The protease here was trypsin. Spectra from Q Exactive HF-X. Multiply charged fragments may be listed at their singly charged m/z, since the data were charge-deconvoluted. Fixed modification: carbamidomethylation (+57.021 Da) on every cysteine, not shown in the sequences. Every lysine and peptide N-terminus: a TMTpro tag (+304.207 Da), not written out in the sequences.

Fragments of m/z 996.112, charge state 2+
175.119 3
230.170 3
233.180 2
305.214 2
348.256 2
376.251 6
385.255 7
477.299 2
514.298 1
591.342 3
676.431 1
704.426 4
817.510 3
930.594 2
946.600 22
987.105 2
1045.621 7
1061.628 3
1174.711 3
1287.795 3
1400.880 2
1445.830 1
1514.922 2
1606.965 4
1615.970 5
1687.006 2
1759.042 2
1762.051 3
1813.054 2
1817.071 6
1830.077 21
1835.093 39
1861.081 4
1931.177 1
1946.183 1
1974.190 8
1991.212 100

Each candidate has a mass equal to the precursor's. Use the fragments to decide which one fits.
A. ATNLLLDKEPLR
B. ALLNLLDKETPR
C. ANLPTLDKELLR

A fits best. A count of matched b and y ions gives 18 for A, 4 for B and 4 for C.

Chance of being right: 0.99
Peak annotations:
m/z 175.12: y1
m/z 385.26: y3
m/z 514.30: y4
m/z 946.60: y5
m/z 1061.63: y6
m/z 1174.71: y7
m/z 1287.80: y8
m/z 1400.88: y9
m/z 1514.92: y10
m/z 1615.97: y11
m/z 376.25: b1
m/z 477.30: b2
m/z 591.34: b3
m/z 704.43: b4
m/z 817.51: b5
m/z 930.59: b6
m/z 1045.62: b7
m/z 1606.97: b9
m/z 1687.01: b10-17
m/z 348.26: a1
m/z 676.43: a4
m/z 987.11: precursor-18(2+)
m/z 1991.21: precursor
m/z 305.21: tag ion